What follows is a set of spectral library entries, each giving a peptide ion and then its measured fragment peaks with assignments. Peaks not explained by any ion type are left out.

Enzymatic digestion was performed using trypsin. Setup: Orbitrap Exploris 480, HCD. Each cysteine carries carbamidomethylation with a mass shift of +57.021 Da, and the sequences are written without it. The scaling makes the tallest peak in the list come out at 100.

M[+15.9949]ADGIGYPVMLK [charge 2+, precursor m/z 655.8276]
104.05[11.8] imm. M
129.10[29.1] y1-H2O
136.08[13.6] imm. Y
147.11[28.3] y1
155.08[18.5] b2-CH4SO
191.08[60.3] a2
219.08[57.6] b2
228.13[13.0] int. GIG
260.20[16.5] y2
270.11[10.3] b3-CH4SO
328.17[16.9] int. PVM
334.11[22.2] b3
391.13[29.8] b4
391.24[18.4] y3
587.36[62.0] y5
750.42[15.8] y6
807.44[100.0] y7
920.53[13.9] y8
977.55[37.8] y9
1092.57[36.3] y10
1163.61[12.9] y11
Confidence: 0.99

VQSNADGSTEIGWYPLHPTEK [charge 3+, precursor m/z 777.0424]
101.07[7.3] imm. Q
102.05[9.0] imm. E
110.07[8.7] imm. H
129.10[10.1] y1-H2O
136.08[28.9] imm. Y
147.11[10.1] y1
159.09[50.9] imm. W
202.08[11.0] int. SN
211.11[29.9] b2-NH3
228.13[67.5] b2
244.11[9.5] int. GW
315.17[9.2] b3
348.20[6.5] int. PLH
411.23[11.1] y7 2+
474.26[53.7] y4
492.76[8.3] y8 2+
611.32[16.0] y5
821.45[100.0] y7
984.51[38.1] y8
989.42[7.8] b10
1051.50[22.1] y19 2+
1159.52[6.5] b12
1170.59[12.4] y9
1227.61[52.0] y10
1340.70[11.0] y11
1341.70[11.8] y11 M+1
1469.75[6.8] y12
Confidence: 0.99